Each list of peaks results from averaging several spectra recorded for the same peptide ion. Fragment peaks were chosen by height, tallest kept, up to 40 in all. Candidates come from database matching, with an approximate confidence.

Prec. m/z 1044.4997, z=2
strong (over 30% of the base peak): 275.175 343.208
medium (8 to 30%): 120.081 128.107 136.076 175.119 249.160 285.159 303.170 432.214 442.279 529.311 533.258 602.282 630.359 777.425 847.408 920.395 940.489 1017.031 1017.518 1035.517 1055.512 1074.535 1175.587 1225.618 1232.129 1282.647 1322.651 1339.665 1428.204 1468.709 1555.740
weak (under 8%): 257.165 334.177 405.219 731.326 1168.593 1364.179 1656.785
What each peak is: 175.119 (y1) | 343.208 (y3) | 442.279 (y4) | 529.311 (y5) | 630.359 (y6) | 777.425 (y7) | 940.489 (y8) | 1055.512 (y9) | 1168.593 (y10) | 1225.618 (y11) | 1339.665 (y12) | 1468.709 (y13) | 1555.740 (y14) | 1656.785 (y15) | 303.170 (b2) | 432.214 (b3) | 533.258 (b4) | 920.395 (b8) | 1322.651 (y12-NH3) | 285.159 (b2-H2O) | 602.282 (b5-H2O) | 731.326 (b6-H2O) | 128.107 (a1) | 275.175 (a2) | 120.081 (immonium F) | 136.076 (immonium Y)
Candidate: [+42.0106]-LFETSENGLDYFTSVPAR
Confidence: 99%
Calculated mass: 2086.9848 Da; Bonds covered: 15 of 17; Protein: NADH-quinone oxidoreductase subunit G (nuoG, P33602)

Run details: Material from Escherichia coli was analysed. For these spectra the fragmentation method was HCD.